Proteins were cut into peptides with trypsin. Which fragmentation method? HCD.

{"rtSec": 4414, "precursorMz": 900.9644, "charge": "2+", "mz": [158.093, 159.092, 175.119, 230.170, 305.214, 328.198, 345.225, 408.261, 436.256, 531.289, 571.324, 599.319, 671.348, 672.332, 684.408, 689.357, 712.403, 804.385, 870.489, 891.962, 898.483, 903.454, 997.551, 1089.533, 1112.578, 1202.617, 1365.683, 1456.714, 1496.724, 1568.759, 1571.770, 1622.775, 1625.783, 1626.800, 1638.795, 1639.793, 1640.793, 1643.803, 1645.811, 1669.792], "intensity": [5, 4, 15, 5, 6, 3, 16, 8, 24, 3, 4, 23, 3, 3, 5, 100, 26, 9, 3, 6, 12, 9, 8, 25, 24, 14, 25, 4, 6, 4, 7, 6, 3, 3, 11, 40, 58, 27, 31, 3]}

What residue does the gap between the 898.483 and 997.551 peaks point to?
The peaks are 99.068 apart, matching valine (V) with residue mass 99.068.

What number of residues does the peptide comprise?
Number of residues: 13.

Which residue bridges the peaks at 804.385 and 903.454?
It works out to 99.069, which fits valine (V) (residue mass 99.068).

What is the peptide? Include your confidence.
[TMTpro]-MYIWVDGTGEGLR - 99%

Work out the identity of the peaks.
689.36 y7 | 712.40 b3 | 1089.53 y10 | 1365.68 y12 | 436.26 b1 | 1112.58 b6 | 599.32 b2 | 345.23 y3 | 175.12 y1 | 1202.62 y11 | 898.48 b4 | 804.39 y8 | 903.45 y9 | 997.55 b5 | 408.26 a1 | 305.21 whole tag | 891.96 precursor-H2O^2+ | 684.41 a3 | 158.09 y1-NH3 | 159.09 imm W | 1456.71 b10 | 571.32 a2 | 870.49 a4 | 672.33 y7-NH3 | 328.20 y3-NH3 | 531.29 y5 | 671.35 y7-H2O

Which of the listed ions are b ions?
b1, b2, b3, b4, b5, b6 and b10.

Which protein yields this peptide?
Glutamine synthetase (Glul, P15105), residues 29 to 41.

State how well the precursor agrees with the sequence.
The m/z should be 900.9673 in theory, so the error is -3.2 ppm.

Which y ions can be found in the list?
y1, y3, y5, y7, y8, y9, y10, y11 and y12.